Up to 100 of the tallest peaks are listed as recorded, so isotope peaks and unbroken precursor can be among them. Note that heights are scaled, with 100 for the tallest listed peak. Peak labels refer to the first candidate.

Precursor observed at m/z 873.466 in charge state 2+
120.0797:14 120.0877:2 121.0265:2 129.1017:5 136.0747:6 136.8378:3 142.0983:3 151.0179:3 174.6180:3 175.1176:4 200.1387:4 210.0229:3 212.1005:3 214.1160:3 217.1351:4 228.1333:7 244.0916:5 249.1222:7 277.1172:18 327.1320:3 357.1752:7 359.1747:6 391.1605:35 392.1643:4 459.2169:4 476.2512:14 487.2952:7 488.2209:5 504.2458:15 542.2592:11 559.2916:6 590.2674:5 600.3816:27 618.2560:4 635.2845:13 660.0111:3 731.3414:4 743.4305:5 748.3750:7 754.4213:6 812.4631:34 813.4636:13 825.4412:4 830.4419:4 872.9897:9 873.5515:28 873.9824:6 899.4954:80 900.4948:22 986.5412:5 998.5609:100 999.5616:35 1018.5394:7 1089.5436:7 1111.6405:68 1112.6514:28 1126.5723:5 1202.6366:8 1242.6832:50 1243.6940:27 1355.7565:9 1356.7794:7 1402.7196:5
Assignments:
| m/z | ion |
|---|---|
| 175.1176 | y1 +R |
| 487.2952 | y5 |
| 600.3816 | y6 +I |
| 812.4631 | y8 +PD |
| 899.4954 | y9 +S |
| 998.5609 | y10 +V |
| 1111.6405 | y11 +I |
| 1242.6832 | y12 +M |
| 1355.7565 | y13 +L |
| 277.1172 | b2 +FE |
| 391.1605 | b3 +N |
| 504.2458 | b4 +L |
| 635.2845 | b5 +M |
| 748.3750 | b6 +I |
| 618.2560 | b5-NH3 |
| 731.3414 | b6-NH3 |
| 249.1222 | a2 |
| 476.2512 | a4 |
| 200.1387 | internal NL-CO |
| 214.1160 | internal GGV |
| 228.1333 | internal NL |
| 244.0916 | internal EN |
| 357.1752 | internal ENL |
| 359.1747 | internal NLM |
| 120.0797 | immonium F |
| 392.1643 | b3 isotope |
| 813.4636 | y8 isotope |
| 900.4948 | y9 isotope |
| 999.5616 | y10 isotope |
| 1112.6514 | y11 isotope |
| 1243.6940 | y12 isotope |
Top candidate: FENLMIVSPDIGGVVR
Estimated confidence: 0.99
Next best: none
Formula: C78H128N20O23S
Calculated monoisotopic mass: 1744.9182 Da
Share of listed intensity explained: 79%
Bonds covered: 10 of 15
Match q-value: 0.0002
Precursor neutral mass: 1744.917 Da

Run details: The proteins had been digested by trypsin. Instrument = LTQ Orbitrap Elite; fragmentation = HCD.